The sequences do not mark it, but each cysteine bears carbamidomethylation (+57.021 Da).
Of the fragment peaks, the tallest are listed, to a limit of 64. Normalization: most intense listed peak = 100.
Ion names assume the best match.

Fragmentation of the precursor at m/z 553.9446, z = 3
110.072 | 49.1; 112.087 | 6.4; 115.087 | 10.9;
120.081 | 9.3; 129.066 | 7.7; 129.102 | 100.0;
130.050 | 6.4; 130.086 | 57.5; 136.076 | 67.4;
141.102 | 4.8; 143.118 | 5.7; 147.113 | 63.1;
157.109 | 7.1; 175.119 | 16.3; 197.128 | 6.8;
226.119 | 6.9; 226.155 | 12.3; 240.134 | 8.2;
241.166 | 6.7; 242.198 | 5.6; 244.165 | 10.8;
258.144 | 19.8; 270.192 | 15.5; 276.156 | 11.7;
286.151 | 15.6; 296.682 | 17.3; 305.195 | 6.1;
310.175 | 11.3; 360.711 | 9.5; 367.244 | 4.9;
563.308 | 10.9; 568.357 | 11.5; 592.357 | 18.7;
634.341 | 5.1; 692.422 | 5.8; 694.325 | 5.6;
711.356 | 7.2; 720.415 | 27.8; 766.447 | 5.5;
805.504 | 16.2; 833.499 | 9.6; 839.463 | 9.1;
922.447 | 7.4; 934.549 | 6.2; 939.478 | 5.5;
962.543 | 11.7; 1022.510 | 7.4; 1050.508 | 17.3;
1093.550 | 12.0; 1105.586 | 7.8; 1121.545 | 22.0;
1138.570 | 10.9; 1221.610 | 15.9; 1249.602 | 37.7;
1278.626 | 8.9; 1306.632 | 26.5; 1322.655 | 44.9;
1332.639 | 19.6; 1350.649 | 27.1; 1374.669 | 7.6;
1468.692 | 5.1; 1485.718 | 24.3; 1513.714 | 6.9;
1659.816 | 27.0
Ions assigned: 147.11 is y1, 310.18 is y2, 1374.67 is y12, 130.05 is b1, 286.15 is b2, 711.36 is b6, 922.45 is b8, 1050.51 is b9, 1121.55 is b10, 1249.60 is b11, 1350.65 is b12, 1513.71 is b13, 129.10 is y1-18, 130.09 is y1-17, 694.33 is b6-17, 1332.64 is b12-18, 1022.51 is a9, 1093.55 is a10, 1221.61 is a11, 1322.66 is a12, 1485.72 is a13, 1659.82 is p, 112.09 is R-17 immonium, 136.08 is Y immonium
Matches: {"(+42.01)-SRPGDRPNQAQTYK": 0.99}
Calculated monoisotopic mass: 1658.8125 Da
Precursor error: -0.3 ppm
Intensity explained: 58%
Bond coverage: 9 of 13
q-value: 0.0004
Protein's organism: Spodoptera frugiperda
Precursor neutral mass: 1658.812 Da

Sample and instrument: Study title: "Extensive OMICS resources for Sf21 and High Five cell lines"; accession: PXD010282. Species in the dataset: Spodoptera frugiperda and Trichoplusia ni. Recorded for this sample: strain: Sf21; material: cells; extract: tryptic peptides, high pH reversed-phase prefractionated; method: MaxQuant Andromeda peak list, HCD FTMS. Cleavage enzyme: trypsin. Peaks come from MaxQuant's processed lists, in which most multiply charged fragments are given as 1+.